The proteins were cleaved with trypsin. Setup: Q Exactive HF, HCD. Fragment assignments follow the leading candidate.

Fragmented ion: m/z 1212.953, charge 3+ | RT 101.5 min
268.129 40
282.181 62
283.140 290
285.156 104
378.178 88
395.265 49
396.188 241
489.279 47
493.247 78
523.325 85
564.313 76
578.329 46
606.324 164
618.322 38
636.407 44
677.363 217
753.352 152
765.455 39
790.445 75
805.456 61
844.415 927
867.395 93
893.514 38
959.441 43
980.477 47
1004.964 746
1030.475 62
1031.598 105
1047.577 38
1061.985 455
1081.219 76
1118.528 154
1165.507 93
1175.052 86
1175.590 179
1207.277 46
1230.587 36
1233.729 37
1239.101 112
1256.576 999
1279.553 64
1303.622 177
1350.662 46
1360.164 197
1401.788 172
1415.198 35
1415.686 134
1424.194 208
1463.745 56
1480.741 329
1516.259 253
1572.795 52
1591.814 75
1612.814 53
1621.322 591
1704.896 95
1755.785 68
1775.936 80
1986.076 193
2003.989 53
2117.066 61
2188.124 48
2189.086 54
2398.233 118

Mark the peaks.
489.279: y(5)
618.322: y(6) +E
844.415: y(8) +PE
959.441: y(9) +D
1030.475: y(10) +A
1256.576: y(12) +PE
1755.785: y(17)
1004.964: y(19)(2+) +PR
1061.985: y(20)(2+) +N
1118.528: y(21)(2+) +L
1239.101: y(23)(2+) +QL
1303.622: y(24)(2+) +E
1360.164: y(25)(2+) +L
1424.194: y(26)(2+) +Q
1480.741: y(27)(2+) +L
1516.259: y(28)(2+) +A
1572.795: y(29)(2+) +L
1621.322: y(30)(2+) +P
268.129: b(3) +[Acetyl]-AGP
396.188: b(4) +Q
493.247: b(5) +P
606.324: b(6) +L
677.363: b(7) +A
790.445: b(8) +L
1031.598: b(10) +QL
1401.788: b(13) +EQL
1230.587: y(23)-NH3(2+)
1415.198: y(26)-H2O(2+)
1415.686: y(26)-NH3(2+)
1612.814: y(30)-NH3(2+)
378.178: b(4)-H2O
578.329: a(6)
1207.277: p-NH3(3+)
282.181: internal PLA
283.140: internal GPQ
395.265: internal PLAL
523.325: internal PLALQ
636.407: internal PLALQL

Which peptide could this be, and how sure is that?
* [Acetyl]-AGPQPLALQLEQLLNPRPSEADPEADPEEATAAR, 99%

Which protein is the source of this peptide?
Protein AATF (AATF, Q9NY61), residues 2 to 35.

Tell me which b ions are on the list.
b3, b4, b5, b6, b7, b8, b10 and b13.